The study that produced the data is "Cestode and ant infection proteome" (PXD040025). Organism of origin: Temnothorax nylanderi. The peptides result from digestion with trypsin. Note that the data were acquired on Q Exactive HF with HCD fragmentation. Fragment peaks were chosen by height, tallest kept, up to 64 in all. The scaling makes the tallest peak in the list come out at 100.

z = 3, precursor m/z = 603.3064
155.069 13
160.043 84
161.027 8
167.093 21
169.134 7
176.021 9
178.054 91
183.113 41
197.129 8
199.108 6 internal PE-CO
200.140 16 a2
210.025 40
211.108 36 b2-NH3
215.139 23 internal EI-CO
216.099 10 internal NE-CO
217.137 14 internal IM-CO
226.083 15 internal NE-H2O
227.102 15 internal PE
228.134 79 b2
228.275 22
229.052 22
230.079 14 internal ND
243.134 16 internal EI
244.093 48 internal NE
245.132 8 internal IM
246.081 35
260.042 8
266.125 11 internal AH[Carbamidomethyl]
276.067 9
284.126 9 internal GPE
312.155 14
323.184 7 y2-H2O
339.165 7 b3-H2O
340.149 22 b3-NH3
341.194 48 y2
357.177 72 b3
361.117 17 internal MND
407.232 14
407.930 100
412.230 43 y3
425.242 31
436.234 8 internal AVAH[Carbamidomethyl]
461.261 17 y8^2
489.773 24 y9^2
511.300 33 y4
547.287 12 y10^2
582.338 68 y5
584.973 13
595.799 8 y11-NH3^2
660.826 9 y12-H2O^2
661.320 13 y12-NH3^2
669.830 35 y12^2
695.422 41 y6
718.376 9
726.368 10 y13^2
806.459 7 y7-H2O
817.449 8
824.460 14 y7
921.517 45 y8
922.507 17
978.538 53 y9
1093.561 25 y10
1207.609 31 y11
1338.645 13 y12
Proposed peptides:
1) LNEIMNDGPELAVAH[Carbamidomethyl]K	0.70
Measured neutral mass: 1806.897 Da